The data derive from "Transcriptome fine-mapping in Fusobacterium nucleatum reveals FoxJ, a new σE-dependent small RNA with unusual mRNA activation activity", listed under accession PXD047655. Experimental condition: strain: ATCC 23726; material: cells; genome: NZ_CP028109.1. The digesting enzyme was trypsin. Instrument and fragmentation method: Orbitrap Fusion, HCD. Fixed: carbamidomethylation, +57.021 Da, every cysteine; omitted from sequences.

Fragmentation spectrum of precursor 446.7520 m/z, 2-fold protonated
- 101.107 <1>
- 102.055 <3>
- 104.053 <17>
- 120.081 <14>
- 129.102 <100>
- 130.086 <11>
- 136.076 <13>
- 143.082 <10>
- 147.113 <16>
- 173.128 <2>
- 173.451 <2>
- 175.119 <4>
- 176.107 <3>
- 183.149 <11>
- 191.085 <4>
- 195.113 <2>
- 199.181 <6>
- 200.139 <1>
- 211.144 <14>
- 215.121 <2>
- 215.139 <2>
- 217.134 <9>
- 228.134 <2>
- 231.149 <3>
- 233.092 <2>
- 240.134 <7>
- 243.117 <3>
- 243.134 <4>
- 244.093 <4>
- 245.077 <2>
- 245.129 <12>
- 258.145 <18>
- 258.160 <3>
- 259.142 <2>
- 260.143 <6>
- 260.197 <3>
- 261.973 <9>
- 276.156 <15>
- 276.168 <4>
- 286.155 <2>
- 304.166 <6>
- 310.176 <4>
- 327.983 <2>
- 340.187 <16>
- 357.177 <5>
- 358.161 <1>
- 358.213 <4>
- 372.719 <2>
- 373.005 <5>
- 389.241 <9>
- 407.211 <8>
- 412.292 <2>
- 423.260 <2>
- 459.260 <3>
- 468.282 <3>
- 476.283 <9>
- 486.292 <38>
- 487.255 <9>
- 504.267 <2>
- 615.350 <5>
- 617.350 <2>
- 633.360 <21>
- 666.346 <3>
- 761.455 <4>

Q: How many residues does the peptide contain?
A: 7 amino acid residues.

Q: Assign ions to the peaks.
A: 147.11 is y1 +K, 276.16 is y2 +E, 389.24 is y3 +L, 486.29 is y4 +P, 633.36 is y5 +F, 761.46 is y6 +K, 260.14 is b2 +MK, 407.21 is b3 +F, 504.27 is b4 +P, 617.35 is b5 +L, 129.10 is y1-H2O, 130.09 is y1-NH3, 258.15 is y2-H2O, 468.28 is y4-H2O, 615.35 is y5-H2O, 372.72 is y6-NH3 2+, 243.12 is b2-NH3, 340.19 is int(PLE), 358.21 is int(FPL), 487.26 is int(FPLE), 101.11 is imm K, 102.06 is imm E, 104.05 is imm M, 120.08 is imm F

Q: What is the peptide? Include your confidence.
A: {"MKFPLEK": 0.99}

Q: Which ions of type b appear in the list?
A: b2, b3, b4 and b5.

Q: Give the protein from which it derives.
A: Beta-ketoacyl-[acyl-carrier-protein] synthase III (fabH, Q8RGX7), residues 267 to 273.

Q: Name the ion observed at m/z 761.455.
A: Ion y6 is the peak at m/z 761.455: the last 6 residues (KFPLEK), charge 1+.